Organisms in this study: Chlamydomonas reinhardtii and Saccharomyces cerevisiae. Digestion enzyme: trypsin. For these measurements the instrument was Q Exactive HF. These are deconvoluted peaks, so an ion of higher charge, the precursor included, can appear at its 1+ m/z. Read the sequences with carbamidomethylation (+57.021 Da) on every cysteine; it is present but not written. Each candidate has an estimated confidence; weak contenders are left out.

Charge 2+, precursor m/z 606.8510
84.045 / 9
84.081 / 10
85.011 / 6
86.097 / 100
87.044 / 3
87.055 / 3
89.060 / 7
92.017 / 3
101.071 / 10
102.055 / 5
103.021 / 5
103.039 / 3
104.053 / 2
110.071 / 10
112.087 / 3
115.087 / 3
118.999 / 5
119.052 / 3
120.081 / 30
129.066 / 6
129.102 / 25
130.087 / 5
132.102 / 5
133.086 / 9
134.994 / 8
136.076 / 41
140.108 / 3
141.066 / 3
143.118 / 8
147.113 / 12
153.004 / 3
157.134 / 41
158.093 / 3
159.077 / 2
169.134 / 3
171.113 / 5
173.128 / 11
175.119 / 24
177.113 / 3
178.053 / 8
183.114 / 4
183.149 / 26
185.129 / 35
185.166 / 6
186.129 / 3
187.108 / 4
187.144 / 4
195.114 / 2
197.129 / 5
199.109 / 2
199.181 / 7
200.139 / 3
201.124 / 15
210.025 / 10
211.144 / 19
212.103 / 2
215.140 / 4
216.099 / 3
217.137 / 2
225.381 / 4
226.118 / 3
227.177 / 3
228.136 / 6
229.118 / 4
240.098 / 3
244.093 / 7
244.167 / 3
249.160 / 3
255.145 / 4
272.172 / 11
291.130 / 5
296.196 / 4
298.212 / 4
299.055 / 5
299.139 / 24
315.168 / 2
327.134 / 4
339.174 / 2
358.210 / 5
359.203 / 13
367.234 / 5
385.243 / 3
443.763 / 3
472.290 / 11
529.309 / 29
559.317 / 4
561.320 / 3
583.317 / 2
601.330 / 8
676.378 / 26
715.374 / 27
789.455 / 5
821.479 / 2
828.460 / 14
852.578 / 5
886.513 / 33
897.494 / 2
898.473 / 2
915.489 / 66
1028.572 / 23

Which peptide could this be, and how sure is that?
ALISLNELSPR - confident

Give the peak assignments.
175.12 [y1] | 272.17 [y2] | 359.20 [y3] | 472.29 [y4] | 601.33 [y5] | 715.37 [y6] | 828.46 [y7] | 915.49 [y8] | 1028.57 [y9] | 185.13 [b2] | 298.21 [b3] | 385.24 [b4] | 158.09 [y1-NH3] | 255.15 [y2-NH3] | 583.32 [y5-H2O] | 367.23 [b4-H2O] | 157.13 [a2] | 315.17 [int. SLN] | 84.05 [immonium E-H2O] | 86.10 [immonium L/I] | 87.06 [immonium N] | 102.06 [immonium E] | 112.09 [immonium R-NH3]

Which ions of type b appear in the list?
b2, b3 and b4.

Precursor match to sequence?
The computed m/z is 606.8510; the error is therefore 0.0 ppm.

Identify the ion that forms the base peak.
The peak at m/z 86.097 comes from immonium L/I, that is, the immonium ion of leucine or isoleucine.